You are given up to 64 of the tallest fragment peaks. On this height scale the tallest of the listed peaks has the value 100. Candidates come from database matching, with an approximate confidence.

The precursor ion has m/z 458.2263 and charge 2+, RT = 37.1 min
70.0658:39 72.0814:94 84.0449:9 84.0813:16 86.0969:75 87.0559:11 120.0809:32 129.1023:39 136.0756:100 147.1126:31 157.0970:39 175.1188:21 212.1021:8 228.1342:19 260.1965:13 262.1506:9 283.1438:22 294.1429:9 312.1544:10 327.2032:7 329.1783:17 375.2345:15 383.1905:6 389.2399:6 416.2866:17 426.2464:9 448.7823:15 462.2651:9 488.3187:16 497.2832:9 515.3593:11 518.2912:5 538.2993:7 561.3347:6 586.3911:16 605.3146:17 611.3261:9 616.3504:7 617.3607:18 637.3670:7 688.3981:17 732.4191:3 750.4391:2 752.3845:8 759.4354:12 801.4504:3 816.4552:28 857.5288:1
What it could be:
#1 YFSELEK [good, 95%]
Mods: none; Monoisotopic mass: 914.4385 Da; Error: -0.5 ppm; Explained intensity: 40%; Bond coverage: 4 of 6; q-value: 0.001; Protein match: Myb/SANT-like DNA-binding domain-containing protein 3 (Msantd3, Q9CR78); Protein positions: 12-18; Protein's organism: Mus musculus; Neutral mass: 914.438 Da; Residues the ladder does not order: S3-E4, L5-E6
Labelled peaks:
- imm(E-H2O), 84.0449
- imm(K-NH3), 84.0813
- imm(L/I), 86.0969
- imm(F), 120.0809
- y1-H2O+, 129.1023
- imm(Y), 136.0756
- y1+, 147.1126
- a2+, 283.1438
- y3+, 389.2399
- y5+, 605.3146
- y6+, 752.3845

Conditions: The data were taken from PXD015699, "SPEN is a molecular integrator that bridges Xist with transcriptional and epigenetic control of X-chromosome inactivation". Origin (species): Mus musculus. Recorded for this sample: material: nuclear extract; extract: GFP-trap immunoprecipitate. Cleaved with trypsin. MS2 spectra: HCD, acquired on Q Exactive HF-X.